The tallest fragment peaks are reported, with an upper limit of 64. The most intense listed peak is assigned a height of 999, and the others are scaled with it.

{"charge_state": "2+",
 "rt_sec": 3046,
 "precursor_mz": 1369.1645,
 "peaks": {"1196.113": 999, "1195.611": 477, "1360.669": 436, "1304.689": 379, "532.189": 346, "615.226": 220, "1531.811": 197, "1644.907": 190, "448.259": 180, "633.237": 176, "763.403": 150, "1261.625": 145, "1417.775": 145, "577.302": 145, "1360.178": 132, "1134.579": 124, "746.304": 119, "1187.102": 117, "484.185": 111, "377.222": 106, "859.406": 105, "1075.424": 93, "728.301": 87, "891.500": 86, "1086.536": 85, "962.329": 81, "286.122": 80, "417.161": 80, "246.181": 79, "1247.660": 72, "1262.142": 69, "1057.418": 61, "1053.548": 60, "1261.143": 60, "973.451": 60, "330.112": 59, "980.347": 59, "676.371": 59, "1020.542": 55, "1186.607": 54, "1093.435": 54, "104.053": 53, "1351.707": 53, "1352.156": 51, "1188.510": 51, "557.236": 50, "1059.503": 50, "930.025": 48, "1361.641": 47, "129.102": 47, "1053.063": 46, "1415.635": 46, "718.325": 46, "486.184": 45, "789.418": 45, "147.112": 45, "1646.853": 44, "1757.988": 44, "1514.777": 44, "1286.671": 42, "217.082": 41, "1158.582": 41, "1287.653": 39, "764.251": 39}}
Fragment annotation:
| m/z | ion |
|---|---|
| 1196.11 | y22^2+ M+1 |
| 1195.61 | y22^2+ |
| 1360.67 | prec-17^2+ |
| 1304.69 | y12 |
| 532.19 | int. PGMMD |
| 615.23 | b6-18 |
| 1531.81 | y14 |
| 1644.91 | y15 |
| 448.26 | y4 |
| 633.24 | b6 |
| 763.40 | y7 |
| 1417.78 | y13 |
| 577.30 | y5 |
| 1360.18 | prec-18^2+ |
| 1134.58 | y10 |
| 1187.10 | y22-17^2+ |
| 484.19 | b5-18 |
| 377.22 | y3 |
| 1075.42 | b10-18 |
| 891.50 | y8 |
| 286.12 | int. MPG |
| 417.16 | int. MPGM |
| 246.18 | y2 |
| 1247.66 | y11 |
| 1261.14 | y23^2+ |
| 330.11 | b3-18 |
| 980.35 | b9 |
| 676.37 | y6 |
| 1020.54 | y9 |
| 1186.61 | y22-18^2+ |
| 1093.44 | b10 |
| 104.05 | immonium M |
| 1188.51 | b11-18 |
| 930.03 | y17^2+ |
| 129.10 | y1-18 |
| 1053.06 | y19^2+ |
| 1415.64 | b13-18 |
| 147.11 | y1 |
| 1757.99 | y16 |
| 1514.78 | y14-17 |
| 1286.67 | y12-18 |
| 217.08 | b2 |
| 1287.65 | y12-17 |
Putative peptide: ESMPGMMDTILNLGLNEKSVEAMVK 0.99
Formula: C115H197N29O39S4
Error: -2.3 ppm
Backbone bonds with an ion: 20 of 24
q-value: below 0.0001
Protein: Pyruvate, phosphate dikinase (Amuc_1974, B2UNS1)
Protein positions: 113-137
Species: Akkermansia muciniphila

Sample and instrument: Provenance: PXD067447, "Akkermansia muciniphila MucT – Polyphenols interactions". Taxon: Akkermansia muciniphila ATCC BAA-835. Conditions of this sample: strain: MucT (ATCC BAA-835); material: cells; medium: basal medium; treatment: vehicle control; time: 21 h. Digestion: trypsin. Recorded with HCD fragmentation (instrument: Orbitrap Exploris 480).